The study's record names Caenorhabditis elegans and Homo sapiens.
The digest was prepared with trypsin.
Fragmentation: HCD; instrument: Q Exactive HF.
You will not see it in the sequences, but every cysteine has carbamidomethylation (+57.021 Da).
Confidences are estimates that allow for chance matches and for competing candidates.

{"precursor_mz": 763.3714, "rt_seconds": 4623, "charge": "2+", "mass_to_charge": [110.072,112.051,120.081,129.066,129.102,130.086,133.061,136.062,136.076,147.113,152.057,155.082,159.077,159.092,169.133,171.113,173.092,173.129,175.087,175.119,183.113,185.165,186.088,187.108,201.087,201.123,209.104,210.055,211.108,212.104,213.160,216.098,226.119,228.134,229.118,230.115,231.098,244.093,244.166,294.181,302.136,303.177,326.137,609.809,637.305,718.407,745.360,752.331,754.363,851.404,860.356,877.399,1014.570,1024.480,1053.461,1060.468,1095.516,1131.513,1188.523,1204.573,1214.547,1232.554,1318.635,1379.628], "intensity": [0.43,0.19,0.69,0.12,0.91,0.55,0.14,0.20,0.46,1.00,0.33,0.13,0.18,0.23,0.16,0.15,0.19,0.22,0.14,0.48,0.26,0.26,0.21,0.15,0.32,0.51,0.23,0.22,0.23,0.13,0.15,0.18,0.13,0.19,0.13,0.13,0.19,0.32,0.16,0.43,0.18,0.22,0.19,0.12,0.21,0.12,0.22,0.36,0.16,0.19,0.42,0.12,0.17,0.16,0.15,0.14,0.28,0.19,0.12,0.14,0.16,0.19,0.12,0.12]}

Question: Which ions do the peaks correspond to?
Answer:
120.081	immonium F
129.102	y1-H2O
130.086	y1-NH3
147.113	y1
173.092	a2
201.087	b2
294.181	y2
754.363	p-H2O^2
860.356	b7
1060.468	b9
1131.513	b10
1214.547	b11-H2O
1232.554	b11
1379.628	b12

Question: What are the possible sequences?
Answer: AELDRCDISATFK
Reliability: near certain
Alternatives: none in contention

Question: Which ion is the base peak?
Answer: The ion y1 accounts for m/z 147.113: the last residue (K), charge 1+.

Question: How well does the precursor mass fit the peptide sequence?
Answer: Theory gives m/z 763.3694; the error is then +2.6 ppm.